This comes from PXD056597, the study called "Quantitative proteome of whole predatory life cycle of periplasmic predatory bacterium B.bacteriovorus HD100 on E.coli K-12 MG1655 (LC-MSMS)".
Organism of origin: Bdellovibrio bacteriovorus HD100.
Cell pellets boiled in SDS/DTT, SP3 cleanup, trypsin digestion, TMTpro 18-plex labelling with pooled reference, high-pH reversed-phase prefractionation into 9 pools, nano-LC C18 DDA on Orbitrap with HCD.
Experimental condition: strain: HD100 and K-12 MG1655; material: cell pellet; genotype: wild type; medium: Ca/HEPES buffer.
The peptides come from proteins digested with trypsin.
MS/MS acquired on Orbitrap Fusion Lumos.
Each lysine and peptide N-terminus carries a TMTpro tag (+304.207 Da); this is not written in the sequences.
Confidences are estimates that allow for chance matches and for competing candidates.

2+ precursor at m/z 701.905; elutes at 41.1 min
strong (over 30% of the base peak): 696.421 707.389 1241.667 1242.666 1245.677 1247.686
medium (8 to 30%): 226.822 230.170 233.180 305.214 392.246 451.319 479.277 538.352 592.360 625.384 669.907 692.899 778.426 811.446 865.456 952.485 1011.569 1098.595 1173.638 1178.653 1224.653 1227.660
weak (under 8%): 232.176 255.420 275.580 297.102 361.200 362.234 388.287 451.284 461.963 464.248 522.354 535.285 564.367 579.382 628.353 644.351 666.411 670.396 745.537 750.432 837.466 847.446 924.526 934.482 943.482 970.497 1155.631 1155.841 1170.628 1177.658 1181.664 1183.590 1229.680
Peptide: SSLDASSK
Match confidence: 0.99
Modified residues: only the fixed ones | Molecular formula: C47[13C]14H105N11[15N]4O21 | Calculated mass: 1401.7961 Da | Explained intensity: 41% | Bonds covered: 7 of 7 | From protein: Peptidoglycan-associated lipoprotein (pal, Q6MQ51) | Position in protein: 71-78 | Protein's organism: Bdellovibrio bacteriovorus | Measured neutral mass: 1401.795 Da | Stretches of unproven order: none
What each peak is: 305.214 is whole tag, 392.246 is b(1), 451.284 is a(2), 451.319 is y(1), 479.277 is b(2), 538.352 is y(2), 564.367 is a(3), 592.360 is b(3), 625.384 is y(3), 692.899 is precursor-H2O++, 696.421 is y(4), 707.389 is b(4), 750.432 is a(5), 778.426 is b(5), 811.446 is y(5), 837.466 is a(6), 847.446 is b(6)-H2O, 865.456 is b(6), 924.526 is y(6), 934.482 is b(7)-H2O, 952.485 is b(7), 1011.569 is y(7)